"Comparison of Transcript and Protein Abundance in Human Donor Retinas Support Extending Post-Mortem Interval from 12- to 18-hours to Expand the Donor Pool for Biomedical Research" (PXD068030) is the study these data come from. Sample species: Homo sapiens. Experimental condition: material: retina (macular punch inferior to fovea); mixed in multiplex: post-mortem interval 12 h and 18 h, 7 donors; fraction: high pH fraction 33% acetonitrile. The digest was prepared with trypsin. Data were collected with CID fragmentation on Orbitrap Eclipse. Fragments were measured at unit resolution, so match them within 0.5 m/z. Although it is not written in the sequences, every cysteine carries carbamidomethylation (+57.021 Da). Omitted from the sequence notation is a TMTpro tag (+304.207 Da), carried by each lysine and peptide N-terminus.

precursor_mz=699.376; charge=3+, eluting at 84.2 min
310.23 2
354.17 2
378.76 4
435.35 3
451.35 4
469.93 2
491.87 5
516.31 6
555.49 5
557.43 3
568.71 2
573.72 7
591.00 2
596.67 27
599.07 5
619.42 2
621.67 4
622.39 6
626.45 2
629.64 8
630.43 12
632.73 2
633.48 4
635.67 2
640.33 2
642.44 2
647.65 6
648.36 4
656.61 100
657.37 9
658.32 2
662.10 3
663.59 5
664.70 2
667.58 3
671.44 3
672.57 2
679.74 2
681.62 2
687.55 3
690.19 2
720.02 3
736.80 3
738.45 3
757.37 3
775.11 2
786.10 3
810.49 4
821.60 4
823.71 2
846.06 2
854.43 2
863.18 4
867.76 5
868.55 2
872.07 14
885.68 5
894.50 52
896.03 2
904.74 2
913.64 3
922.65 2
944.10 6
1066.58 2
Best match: NSLHLLMETLNATTPH
Reliability: 0.99
Other contenders: none
Modifications: only the fixed ones | Elemental formula: C85[13C]7H151N23[15N]2O28S | Calculated mass: 2095.1057 Da | Matched intensity: 7% | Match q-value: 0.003 | Protein's organism: Homo sapiens | Precursor neutral mass: 2095.106 Da | Order not shown by the fragments: N1-E8, T9-L10, P15-H16
What each peak is: 640.33 [y6], 738.45 [b4-18], 786.10 [b11^2], 821.60 [b12^2], 854.43 [y8], 872.07 [b13^2], 922.65 [b14^2]